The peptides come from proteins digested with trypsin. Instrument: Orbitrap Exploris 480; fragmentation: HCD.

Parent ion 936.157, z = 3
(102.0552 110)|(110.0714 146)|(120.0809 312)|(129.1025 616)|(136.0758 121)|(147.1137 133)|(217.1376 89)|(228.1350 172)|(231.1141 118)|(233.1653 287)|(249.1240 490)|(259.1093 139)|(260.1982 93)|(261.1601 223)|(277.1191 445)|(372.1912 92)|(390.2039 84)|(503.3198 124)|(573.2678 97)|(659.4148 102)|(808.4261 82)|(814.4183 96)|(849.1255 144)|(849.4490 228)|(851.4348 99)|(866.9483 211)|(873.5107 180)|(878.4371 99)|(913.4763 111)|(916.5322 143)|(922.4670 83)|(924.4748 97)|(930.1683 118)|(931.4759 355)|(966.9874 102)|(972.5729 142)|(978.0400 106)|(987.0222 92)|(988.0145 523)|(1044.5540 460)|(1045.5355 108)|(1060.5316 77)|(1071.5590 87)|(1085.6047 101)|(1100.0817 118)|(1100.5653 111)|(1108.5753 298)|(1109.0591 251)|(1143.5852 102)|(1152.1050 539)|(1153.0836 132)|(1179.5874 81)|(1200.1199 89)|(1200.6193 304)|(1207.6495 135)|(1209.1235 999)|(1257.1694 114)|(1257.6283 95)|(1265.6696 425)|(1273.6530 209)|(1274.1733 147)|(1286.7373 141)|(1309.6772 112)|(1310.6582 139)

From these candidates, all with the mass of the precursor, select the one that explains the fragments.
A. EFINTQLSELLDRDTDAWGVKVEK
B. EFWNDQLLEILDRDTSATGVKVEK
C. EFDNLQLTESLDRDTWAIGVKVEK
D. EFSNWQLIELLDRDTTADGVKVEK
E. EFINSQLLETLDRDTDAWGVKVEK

Option: E; peptide: EFINSQLLETLDRDTDAWGVKVEK. b and y ions with a match: 9 for A, 5 for B, 5 for C, 5 for D and 14 for E.

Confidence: 90%
Peak identities:
| m/z | ion |
|---|---|
| 147.1137 | y1 |
| 503.3198 | y4 |
| 659.4148 | y6 |
| 916.5322 | y8 |
| 866.9483 | y15^2 |
| 931.4759 | y16^2 |
| 988.0145 | y17^2 |
| 1044.5540 | y18^2 |
| 1108.5753 | y19^2 |
| 1152.1050 | y20^2 |
| 1209.1235 | y21^2 |
| 1265.6696 | y22^2 |
| 277.1191 | b2 |
| 390.2039 | b3 |
| 129.1025 | y1-H2O |
| 922.4670 | y16-H2O^2 |
| 1100.0817 | y19-NH3^2 |
| 1143.5852 | y20-NH3^2 |
| 1200.1199 | y21-H2O^2 |
| 1200.6193 | y21-NH3^2 |
| 1257.1694 | y22-NH3^2 |
| 259.1093 | b2-H2O |
| 372.1912 | b3-H2O |
| 573.2678 | b5-H2O |
| 814.4183 | b7-H2O |
| 1257.6283 | b22-NH3^2 |
| 102.0552 | a1 |
| 249.1240 | a2 |
| 228.1350 | int(IN) |
| 233.1653 | int(FI-CO) |
| 261.1601 | int(FI) |
| 120.0809 | immonium F |